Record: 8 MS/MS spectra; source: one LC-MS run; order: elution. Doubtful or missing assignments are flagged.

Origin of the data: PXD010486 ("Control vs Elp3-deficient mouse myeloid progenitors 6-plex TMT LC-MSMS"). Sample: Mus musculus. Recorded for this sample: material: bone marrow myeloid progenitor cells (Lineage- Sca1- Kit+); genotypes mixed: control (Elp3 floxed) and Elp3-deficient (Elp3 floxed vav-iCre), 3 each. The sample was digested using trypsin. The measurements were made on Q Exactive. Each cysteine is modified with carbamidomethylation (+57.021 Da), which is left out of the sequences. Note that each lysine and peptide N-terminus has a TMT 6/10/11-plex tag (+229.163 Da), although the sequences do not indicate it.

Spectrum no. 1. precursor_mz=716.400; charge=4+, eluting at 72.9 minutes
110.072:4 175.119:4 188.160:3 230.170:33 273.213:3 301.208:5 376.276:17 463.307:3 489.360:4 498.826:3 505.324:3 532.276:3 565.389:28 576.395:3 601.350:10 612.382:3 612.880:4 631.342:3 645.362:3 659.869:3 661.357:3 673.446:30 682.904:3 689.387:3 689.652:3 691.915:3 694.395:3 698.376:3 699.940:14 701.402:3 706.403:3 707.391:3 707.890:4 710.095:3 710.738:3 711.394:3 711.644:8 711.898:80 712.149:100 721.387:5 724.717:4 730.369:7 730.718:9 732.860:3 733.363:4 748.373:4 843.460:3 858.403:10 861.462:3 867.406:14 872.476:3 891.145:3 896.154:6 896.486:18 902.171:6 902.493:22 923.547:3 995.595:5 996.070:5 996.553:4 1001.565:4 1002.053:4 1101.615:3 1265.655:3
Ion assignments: none made
Shortlist: unknown

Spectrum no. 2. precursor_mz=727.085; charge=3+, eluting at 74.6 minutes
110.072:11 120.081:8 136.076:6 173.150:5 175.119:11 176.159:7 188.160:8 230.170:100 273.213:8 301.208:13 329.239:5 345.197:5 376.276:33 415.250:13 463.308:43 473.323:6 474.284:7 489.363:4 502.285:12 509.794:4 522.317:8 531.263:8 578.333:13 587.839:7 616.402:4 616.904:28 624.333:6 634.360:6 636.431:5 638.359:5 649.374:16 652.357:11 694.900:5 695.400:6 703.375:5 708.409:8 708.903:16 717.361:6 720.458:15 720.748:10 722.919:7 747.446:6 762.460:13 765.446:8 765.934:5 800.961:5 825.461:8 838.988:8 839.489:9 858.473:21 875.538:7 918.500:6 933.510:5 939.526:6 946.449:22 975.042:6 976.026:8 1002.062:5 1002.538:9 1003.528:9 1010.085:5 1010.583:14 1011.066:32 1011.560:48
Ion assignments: 376.276 [y1 +K], 463.308 [y2 +S], 578.333 [y3 +D], 649.374 [y4 +A], 762.460 [y5 +L], 875.538 [y6 +L], 616.904 [y7^2 +K], 838.988 [y11^2], 939.526 [y13^2 +NS], 301.208 [b1 +A], 415.250 [b2 +N], 502.285 [b3 +S], 946.449 [b7], 652.357 [b8^2 +K], 708.903 [b9^2 +L], 765.446 [b10^2 +L], 800.961 [b11^2 +A], 858.473 [b12^2 +D], 273.213 [a1], 474.284 [a3], 720.748 [p-H2O^3], 230.170 [cleaved tag], 839.489 [y11^2+i]
Shortlist: {"ANSPTMDKLLADSK selected as M+1": "99%"}
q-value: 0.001
Protein's organism: Mus musculus

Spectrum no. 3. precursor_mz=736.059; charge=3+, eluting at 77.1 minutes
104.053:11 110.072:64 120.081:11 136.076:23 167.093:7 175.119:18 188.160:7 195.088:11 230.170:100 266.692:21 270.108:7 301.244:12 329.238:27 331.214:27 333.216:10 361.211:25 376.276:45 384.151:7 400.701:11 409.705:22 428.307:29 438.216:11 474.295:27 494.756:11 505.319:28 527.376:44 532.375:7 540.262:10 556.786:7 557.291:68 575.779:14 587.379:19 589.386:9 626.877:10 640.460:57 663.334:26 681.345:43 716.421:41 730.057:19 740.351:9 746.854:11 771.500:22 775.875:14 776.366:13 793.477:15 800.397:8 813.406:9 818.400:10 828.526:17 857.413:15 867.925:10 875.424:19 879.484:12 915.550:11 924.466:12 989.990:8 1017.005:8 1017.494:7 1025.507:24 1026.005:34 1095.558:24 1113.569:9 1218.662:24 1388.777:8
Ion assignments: 376.276 [y1 +K], 505.319 [y2 +E], 818.400 [y4 +H(+15.99)C], 409.705 [y4^2], 875.424 [y5 +G], 438.216 [y5^2], 494.756 [y6^2 +L], 329.238 [b1 +V], 428.307 [b2 +V], 527.376 [b3 +V], 640.460 [b4 +L], 771.500 [b5 +M], 828.526 [b6 +G], 915.550 [b7 +S], 1218.662 [b10 +TSD], 1388.777 [b12 +LG], 800.397 [y4-H2O], 400.701 [y4-H2O^2], 857.413 [y5-H2O], 301.244 [a1], 730.057 [p-H2O^3], 104.053 [immonium M], 110.072 [immonium H], 230.170 [cleaved tag]
Shortlist: {"VVVLMGSTSDLGH(+15.99)CEK": "65%"}

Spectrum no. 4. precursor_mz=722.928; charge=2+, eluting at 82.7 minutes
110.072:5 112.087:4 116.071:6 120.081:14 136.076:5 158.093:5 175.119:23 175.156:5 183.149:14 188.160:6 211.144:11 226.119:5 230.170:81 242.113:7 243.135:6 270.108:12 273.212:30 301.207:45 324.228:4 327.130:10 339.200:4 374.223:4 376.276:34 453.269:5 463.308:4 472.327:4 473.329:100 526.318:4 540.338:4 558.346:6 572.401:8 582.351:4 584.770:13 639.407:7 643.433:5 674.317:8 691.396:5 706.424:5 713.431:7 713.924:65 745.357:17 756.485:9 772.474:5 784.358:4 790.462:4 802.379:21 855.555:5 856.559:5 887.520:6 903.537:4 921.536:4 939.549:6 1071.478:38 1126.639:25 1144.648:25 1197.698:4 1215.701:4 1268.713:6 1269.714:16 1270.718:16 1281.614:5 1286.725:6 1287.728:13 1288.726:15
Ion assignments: 175.119 [y1 +R], 691.396 [y6], 790.462 [y7 +V], 903.537 [y8 +L], 1144.648 [y10 +P(+15.99)Q], 301.207 [b1 +A], 939.549 [b7], 1270.718 [b10 +FIA], 158.093 [y1-NH3], 921.536 [b7-H2O], 273.212 [a1], 713.924 [p-H2O^2], 112.087 [immonium R-NH3], 120.081 [immonium F], 230.170 [cleaved tag]
Shortlist: {"AP(+15.99)QLVGQFIAR": "65%"}

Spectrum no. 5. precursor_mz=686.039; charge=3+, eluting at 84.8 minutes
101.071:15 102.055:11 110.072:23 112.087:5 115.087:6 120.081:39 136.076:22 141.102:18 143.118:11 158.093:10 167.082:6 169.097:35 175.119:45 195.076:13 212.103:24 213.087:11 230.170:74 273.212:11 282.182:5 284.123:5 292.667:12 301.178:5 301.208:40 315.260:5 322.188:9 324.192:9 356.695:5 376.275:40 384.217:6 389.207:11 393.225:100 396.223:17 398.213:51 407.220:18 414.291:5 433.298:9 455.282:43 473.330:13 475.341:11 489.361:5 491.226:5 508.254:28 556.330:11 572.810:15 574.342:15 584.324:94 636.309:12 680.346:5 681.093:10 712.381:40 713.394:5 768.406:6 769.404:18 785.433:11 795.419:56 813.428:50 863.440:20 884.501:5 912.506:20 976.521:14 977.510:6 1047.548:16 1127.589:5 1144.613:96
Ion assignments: 175.119 [y1 +R], 322.188 [y2 +F], 393.225 [y3 +A], 508.254 [y4 +N(+0.98)], 636.309 [y5 +Q], 863.440 [y7 +NL], 976.521 [y8 +L], 1047.548 [y9 +A], 1144.613 [y10 +P], 572.810 [y10^2], 301.208 [b1 +A], 455.282 [b3 +PG], 584.324 [b4 +E], 712.381 [b5 +Q], 813.428 [b6 +T], 912.506 [b7 +V], 158.093 [y1-NH3], 491.226 [y4-NH3], 1127.589 [y10-NH3], 795.419 [b6-H2O], 273.212 [a1], 556.330 [a4], 785.433 [a6], 884.501 [a7], 141.102 [int(PA-CO)], 169.097 [int(PA)], 282.182 [int(PAL)], 284.123 [int(PGE)], 396.223 [int(PALN)], 101.071 [immonium Q], 102.055 [immonium E], 112.087 [immonium R-NH3], 120.081 [immonium F], 230.170 [cleaved tag]
Shortlist: {"APGEQTVPALNLQN(+0.98)AFR": "99%"}
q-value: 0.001

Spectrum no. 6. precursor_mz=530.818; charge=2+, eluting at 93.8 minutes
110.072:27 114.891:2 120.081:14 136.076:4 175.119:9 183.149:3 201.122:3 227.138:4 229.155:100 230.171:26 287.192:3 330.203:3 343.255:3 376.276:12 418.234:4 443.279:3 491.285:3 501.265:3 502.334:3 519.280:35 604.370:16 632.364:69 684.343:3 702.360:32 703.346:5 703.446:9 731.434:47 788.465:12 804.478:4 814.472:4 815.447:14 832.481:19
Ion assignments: 229.155 [y2 +PL], 330.203 [y3 +T], 287.192 [b1 +G], 418.234 [b2 +M], 519.280 [b3 +T], 632.364 [b4 +L], 731.434 [b5 +V], 832.481 [b6 +T], 501.265 [b3-H2O], 814.472 [b6-H2O], 491.285 [a3], 604.370 [a4], 201.122 [int(VT)], 230.171 [cleaved tag]
Shortlist: {"GMTLVTPL": "99%"}
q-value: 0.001
Protein's organism: Mus musculus

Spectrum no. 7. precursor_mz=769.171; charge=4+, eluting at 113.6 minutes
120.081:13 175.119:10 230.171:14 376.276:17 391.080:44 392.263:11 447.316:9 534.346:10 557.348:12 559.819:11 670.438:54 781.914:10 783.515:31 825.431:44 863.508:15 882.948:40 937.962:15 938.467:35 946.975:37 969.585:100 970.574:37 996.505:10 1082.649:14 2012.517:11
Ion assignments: 175.119 [y1 +R], 559.819 [y7^2], 781.914 [y11^2], 825.431 [y12^2 +S], 882.948 [y13^2 +N(+0.98)], 946.975 [y14^2 +Q], 996.505 [y15^2 +V], 557.348 [b3 +VVE], 670.438 [b4 +L], 783.515 [b5 +L], 969.585 [b7 +AD], 1082.649 [b8 +I], 937.962 [y14-H2O^2], 938.467 [y14-NH3^2], 230.171 [cleaved tag]
Shortlist: {"VVELLADIVQN(+0.98)SSLEDSQIEKER": "95%"}
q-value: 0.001
Protein's organism: Mus musculus

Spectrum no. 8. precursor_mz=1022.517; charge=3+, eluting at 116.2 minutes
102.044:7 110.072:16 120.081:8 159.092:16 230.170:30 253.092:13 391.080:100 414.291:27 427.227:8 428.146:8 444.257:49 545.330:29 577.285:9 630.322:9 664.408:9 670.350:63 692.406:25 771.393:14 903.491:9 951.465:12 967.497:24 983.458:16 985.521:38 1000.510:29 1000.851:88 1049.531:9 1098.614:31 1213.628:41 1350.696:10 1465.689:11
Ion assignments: 444.257 [y4], 670.350 [y6 +PE], 771.393 [y7 +T], 985.521 [y9 +TL], 1098.614 [y10 +I], 1213.628 [y11 +D], 1350.696 [y12 +H], 414.291 [b2 +AL], 545.330 [b3 +M], 692.406 [b4 +F], 967.497 [b6 +M(+15.99)Q], 983.458 [b14^2], 427.227 [y4-NH3], 903.491 [b6-CH4SO], 664.408 [a4], 1000.510 [p-CH4SO^3], 253.092 [int(DH)], 110.072 [immonium H], 120.081 [immonium F], 159.092 [immonium W], 230.170 [cleaved tag], 1000.851 [p-CH4SO^3+i]
Shortlist: {"ALMFM(+15.99)QWGQFLDHDITLTPEPATR selected as M+2": "90%"}
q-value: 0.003
Protein's organism: Mus musculus